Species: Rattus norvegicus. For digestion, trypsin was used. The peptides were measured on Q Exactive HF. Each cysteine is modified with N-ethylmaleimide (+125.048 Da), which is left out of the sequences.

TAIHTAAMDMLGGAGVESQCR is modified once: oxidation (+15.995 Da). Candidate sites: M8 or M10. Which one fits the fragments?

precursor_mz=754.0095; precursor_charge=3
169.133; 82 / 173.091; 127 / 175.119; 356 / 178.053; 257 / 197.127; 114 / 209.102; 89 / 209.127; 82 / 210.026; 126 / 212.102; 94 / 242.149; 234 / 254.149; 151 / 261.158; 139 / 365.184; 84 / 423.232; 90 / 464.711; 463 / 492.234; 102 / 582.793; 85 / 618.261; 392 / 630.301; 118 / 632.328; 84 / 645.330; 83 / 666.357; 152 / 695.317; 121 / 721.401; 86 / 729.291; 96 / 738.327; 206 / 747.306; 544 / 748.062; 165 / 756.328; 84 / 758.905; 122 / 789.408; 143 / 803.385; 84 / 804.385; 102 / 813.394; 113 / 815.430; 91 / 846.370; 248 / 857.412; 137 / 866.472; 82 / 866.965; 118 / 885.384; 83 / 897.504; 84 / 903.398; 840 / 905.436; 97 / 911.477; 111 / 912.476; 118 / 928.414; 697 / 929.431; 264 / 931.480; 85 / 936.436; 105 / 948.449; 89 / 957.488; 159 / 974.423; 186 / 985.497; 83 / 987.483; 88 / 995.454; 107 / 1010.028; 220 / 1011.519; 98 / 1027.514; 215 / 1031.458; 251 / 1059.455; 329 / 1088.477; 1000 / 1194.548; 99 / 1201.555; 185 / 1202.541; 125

The site turns out to be M8: TAIHTAAM(+15.99)DMLGGAGVESQCR. A fit to b9(2+) at 464.711, b8 at 813.394 and b9 at 928.414 is obtained with M8 and not with M10.

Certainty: 99%
Assigned peaks: 173.091: b2; 175.119: y1; 423.232: b4; 464.711: b9(2+); 618.261: y4; 666.357: b7; 729.291: y5-H2O; 747.306: y5; 813.394: b8; 846.370: y6; 885.384: y7-H2O; 903.398: y7; 928.414: b9; 929.431: b19(2+); 974.423: y8; 995.454: b10-CH4SO; 1031.458: y9; 1059.455: b10; 1088.477: y10; 1201.555: y11